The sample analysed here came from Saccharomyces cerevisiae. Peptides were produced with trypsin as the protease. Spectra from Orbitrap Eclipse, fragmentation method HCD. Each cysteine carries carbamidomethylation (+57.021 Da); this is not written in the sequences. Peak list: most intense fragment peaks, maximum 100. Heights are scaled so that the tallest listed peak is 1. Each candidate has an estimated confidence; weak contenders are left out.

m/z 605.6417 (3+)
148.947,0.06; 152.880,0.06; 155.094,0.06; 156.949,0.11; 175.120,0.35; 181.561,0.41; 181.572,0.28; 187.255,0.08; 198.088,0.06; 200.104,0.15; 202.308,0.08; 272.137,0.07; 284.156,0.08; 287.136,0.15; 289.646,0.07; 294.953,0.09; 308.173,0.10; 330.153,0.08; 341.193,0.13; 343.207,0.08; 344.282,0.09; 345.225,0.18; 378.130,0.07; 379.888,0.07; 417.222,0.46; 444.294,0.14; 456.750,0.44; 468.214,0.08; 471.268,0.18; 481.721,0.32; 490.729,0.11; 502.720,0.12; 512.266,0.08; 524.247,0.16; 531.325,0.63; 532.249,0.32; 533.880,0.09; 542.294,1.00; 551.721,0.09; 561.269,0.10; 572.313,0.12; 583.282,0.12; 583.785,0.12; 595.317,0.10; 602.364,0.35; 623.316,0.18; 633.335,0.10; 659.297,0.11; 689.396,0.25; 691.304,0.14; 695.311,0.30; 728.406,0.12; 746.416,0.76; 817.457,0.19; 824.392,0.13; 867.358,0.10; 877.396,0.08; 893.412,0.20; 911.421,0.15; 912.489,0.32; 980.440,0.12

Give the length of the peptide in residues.
It contains 19 residues.

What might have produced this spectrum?
SK[Acetyl]EHVSGGSSAGSASVVAR - confident

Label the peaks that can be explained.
{"175.120": "y(1)", "287.136": "int AGSA", "345.225": "y(3)", "444.294": "y(4)", "490.729": "b(10)-H2O^2", "524.247": "b(4)", "531.325": "y(5)", "595.317": "a(5)", "602.364": "y(6)", "623.316": "b(5)", "689.396": "y(7)", "728.406": "y(8)-H2O", "746.416": "y(8)", "817.457": "y(9)", "824.392": "b(8)", "893.412": "b(9)-H2O", "911.421": "b(9)", "980.440": "b(10)-H2O"}

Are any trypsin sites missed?
Zero missed sites.